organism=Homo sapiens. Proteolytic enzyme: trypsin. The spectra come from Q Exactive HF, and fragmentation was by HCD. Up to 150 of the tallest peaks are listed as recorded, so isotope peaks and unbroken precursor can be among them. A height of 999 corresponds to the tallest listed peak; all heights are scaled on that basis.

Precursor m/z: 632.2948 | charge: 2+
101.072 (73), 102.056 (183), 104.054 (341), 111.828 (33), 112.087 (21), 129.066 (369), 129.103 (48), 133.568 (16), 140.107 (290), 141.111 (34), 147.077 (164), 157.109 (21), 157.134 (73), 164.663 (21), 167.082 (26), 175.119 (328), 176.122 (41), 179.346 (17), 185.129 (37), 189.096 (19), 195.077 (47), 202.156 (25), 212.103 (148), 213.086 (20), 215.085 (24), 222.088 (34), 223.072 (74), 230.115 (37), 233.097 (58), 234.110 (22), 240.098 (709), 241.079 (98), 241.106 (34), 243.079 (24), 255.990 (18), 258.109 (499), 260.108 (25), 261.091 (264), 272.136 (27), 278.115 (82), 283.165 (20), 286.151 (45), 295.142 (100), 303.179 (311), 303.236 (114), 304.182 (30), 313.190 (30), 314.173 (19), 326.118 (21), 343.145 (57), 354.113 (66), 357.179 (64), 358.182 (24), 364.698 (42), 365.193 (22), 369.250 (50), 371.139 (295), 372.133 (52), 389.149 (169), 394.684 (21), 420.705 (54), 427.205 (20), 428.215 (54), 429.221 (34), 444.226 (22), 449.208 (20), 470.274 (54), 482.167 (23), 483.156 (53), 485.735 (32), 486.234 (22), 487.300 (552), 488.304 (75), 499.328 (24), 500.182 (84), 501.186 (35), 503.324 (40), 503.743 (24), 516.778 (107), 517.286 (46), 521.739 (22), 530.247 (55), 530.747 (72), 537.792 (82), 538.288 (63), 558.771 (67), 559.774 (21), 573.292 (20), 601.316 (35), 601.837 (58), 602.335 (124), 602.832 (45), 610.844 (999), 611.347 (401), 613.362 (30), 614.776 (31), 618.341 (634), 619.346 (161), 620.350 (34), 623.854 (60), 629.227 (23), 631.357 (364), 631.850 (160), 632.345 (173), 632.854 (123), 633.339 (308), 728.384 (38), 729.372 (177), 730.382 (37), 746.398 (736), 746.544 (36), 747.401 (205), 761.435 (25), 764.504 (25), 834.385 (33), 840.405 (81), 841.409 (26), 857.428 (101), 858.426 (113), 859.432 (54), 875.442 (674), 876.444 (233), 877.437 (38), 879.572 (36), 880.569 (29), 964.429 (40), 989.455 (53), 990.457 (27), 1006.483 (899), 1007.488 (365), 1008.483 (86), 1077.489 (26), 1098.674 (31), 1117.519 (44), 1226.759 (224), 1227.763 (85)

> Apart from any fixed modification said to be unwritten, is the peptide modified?
Yes. To be listed: propionylation on K7.

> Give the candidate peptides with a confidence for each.
EQMEQMK(prop)QR (confidence 90%)

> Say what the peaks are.
m/z 1006.483: y(7)
m/z 746.398: y(5)
m/z 240.098: b(2)-H2O
m/z 875.442: y(6)
m/z 618.341: y(4)
m/z 487.300: y(3)
m/z 258.109: b(2)
m/z 1007.488: y(7) iso1
m/z 104.054: immonium M
m/z 175.119: y(1)
m/z 303.179: y(2)
m/z 371.139: b(3)-H2O
m/z 261.091: int ME
m/z 876.444: y(6) iso1
m/z 747.401: y(5) iso1
m/z 102.056: a(1)
m/z 729.372: y(5)-NH3
m/z 389.149: b(3)
m/z 619.346: y(4) iso1
m/z 857.428: y(6)-H2O
m/z 1008.483: y(7) iso2
m/z 500.182: b(4)-H2O
m/z 488.304: y(3) iso1
m/z 101.072: immonium Q
m/z 558.771: y(8)-H2O^2
m/z 233.097: int ME-CO
m/z 470.274: y(3)-NH3
m/z 989.455: y(7)-NH3
m/z 286.151: y(2)-NH3
m/z 1117.519: y(8)-NH3
m/z 176.122: y(1) iso1
m/z 730.382: y(5)-NH3 iso1
m/z 230.115: a(2)
m/z 501.186: b(4)-H2O iso1
m/z 601.316: y(4)-NH3
m/z 620.350: y(4) iso2
m/z 313.190: int K(prop)Q
m/z 304.182: y(2) iso1
m/z 990.457: y(7)-NH3 iso1
m/z 260.108: int QM
m/z 243.079: int ME-H2O
m/z 503.743: y(7)^2
m/z 629.227: b(5)-NH3
m/z 444.226: int QMK(prop)
m/z 365.193: y(5)-NH3^2
m/z 157.109: y(1)-H2O
m/z 112.087: immonium R-NH3

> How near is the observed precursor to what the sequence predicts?
Calculated m/z: 632.2946; error: +0.2 ppm.

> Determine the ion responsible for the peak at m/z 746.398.
That peak, m/z 746.398, is y(5): the last 5 residues (QMKQR), charge 1+.